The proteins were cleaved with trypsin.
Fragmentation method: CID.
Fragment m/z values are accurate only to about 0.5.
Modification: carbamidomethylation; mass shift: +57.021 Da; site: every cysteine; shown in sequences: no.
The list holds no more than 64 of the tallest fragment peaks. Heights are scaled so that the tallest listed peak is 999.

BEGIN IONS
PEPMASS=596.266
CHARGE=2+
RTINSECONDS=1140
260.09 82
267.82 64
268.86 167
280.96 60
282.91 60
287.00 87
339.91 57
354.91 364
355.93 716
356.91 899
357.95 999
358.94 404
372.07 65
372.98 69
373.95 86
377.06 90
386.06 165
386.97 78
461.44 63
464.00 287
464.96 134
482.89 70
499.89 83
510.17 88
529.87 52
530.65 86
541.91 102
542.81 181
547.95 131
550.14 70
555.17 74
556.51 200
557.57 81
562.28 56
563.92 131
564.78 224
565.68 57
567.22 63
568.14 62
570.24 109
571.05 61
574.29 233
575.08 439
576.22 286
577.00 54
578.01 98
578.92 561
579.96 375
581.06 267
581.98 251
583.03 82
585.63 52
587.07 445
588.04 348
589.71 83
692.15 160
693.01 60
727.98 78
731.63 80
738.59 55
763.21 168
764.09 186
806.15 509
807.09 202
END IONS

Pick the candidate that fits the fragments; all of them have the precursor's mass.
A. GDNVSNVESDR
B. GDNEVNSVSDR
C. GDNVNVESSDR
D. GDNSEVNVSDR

Best fit: C

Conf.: 0.99
Matched peaks: 268.86 b3-H2O, 287.00 b3, 377.06 y3, 386.06 b4, 464.00 y4, 482.89 b5-NH3, 499.89 b5, 510.17 y9++, 587.07 precursor-H2O++, 692.15 y6, 693.01 y6 iso1, 727.98 b7, 806.15 y7, 807.09 y7 iso1